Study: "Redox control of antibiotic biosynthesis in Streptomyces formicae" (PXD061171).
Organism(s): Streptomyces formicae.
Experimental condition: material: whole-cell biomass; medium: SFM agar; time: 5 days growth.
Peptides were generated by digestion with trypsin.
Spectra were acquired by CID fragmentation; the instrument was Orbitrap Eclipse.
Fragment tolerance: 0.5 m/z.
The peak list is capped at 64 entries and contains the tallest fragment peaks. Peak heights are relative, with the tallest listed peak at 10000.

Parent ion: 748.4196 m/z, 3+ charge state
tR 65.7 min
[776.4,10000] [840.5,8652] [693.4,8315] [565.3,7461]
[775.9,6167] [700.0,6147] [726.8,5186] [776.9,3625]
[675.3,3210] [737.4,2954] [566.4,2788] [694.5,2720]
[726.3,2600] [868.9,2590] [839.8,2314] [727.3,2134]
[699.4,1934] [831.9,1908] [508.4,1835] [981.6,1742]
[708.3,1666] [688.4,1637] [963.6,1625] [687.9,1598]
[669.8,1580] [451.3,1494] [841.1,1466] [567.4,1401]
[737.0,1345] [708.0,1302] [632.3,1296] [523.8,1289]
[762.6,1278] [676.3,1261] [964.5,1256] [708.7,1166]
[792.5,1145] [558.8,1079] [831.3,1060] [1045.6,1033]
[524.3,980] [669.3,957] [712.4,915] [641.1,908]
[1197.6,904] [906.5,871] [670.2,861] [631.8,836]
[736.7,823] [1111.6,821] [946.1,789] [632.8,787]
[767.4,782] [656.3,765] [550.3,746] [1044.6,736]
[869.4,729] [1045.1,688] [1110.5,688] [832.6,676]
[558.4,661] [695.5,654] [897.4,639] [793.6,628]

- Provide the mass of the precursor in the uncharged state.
  A neutral mass of 2242.237 Da follows from (m/z − 1.00728) × 3.

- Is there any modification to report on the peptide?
  Yes. Modification entry: a TMTpro tag on the N-terminus and a TMTpro tag on K15.

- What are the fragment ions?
  451.3 (y1), 508.4 (y2), 523.8 (b6^2), 558.4 (b7-H2O^2), 565.3 (y3), 566.4 (y3 13C), 641.1 (b8^2), 656.3 (b3), 669.8 (b9^2), 693.4 (y4), 694.5 (y4 13C), 726.8 (b10^2), 776.4 (b11^2), 792.5 (y5), 793.6 (y5 13C), 868.9 (b13^2), 906.5 (y6), 963.6 (y7), 964.5 (y7 13C), 1110.5 (y8), 1197.6 (y9)

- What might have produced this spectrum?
  [+304.2071]-ITHINYSFGNVQGGK[+304.2071]
Match probability: 0.99

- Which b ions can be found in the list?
  b3, b6, b8, b9, b10, b11 and b13.

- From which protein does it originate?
  chitinase (KY5_5494c, A0A291QFX2), residues 285 to 299.